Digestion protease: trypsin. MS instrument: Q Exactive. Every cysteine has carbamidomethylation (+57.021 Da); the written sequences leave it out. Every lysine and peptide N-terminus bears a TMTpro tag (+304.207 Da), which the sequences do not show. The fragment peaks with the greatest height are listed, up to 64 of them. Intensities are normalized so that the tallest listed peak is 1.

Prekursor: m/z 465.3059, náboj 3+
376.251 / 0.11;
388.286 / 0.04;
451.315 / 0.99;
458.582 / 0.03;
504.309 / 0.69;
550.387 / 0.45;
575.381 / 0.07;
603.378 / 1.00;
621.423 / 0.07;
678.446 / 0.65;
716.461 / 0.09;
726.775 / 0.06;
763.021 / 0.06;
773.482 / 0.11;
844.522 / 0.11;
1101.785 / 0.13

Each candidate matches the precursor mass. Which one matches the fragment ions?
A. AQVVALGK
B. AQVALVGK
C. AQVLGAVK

Answer: C

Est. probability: 99%
Fragment annotation: 376.251 [b1], 451.315 [y1], 504.309 [b2], 550.387 [y2], 575.381 [a3], 603.378 [b3], 621.423 [y3], 678.446 [y4], 716.461 [b4], 773.482 [b5], 844.522 [b6]